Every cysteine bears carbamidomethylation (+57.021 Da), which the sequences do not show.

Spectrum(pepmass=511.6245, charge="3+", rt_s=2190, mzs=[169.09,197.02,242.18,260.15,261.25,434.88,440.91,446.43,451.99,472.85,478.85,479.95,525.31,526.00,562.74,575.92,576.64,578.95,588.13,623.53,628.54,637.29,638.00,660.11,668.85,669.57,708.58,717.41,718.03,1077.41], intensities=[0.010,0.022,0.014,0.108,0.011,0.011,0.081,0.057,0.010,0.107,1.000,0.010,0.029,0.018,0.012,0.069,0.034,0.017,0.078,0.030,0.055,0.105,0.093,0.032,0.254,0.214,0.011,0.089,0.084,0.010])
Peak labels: 260.15 [y2+], 525.31 [y10++], 575.92 [y11++], 668.85 [y12++], 446.43 [y12+++], 717.41 [y13++], 478.85 [y13+++], 197.02 [b2+], 637.29 [b12++], 472.85 [y13-H2O+++], 628.54 [b12-H2O++]
Proposed peptides:
  VPWTFGGGTKLEIK [probable, 90%]
Monoisotopic mass: 1531.8399 Da
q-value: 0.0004
Observed mass: 1531.852 Da

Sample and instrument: Proteins were cut into peptides with trypsin. Instrument used: LTQ Orbitrap. Fragment masses are of low resolution, good to about 0.5 m/z.